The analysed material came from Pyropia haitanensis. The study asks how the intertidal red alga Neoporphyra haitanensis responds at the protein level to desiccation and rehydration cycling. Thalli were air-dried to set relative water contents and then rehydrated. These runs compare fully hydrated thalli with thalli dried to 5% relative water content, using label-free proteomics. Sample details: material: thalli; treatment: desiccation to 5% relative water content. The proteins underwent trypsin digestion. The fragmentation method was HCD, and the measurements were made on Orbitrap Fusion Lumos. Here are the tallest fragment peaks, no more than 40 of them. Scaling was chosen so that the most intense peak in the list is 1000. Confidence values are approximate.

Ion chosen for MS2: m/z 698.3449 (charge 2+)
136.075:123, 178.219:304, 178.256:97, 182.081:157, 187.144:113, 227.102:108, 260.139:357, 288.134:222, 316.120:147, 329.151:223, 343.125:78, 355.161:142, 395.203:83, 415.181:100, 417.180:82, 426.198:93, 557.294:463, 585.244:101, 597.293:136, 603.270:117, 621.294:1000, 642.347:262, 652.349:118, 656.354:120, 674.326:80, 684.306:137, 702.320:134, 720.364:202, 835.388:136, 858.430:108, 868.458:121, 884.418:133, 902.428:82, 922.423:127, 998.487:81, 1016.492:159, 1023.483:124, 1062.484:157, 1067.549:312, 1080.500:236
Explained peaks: y1 +Y = 182.081, y2 +F = 329.151, b6 = 642.347, b8 +PE = 868.458, b10 +QA = 1067.549, immonium Y = 136.075
Leading candidate: GKLDDLPEQAFY
Posterior probability: 0.70
Not ruled out: something else (0.30)
Measured neutral mass: 1394.675 Da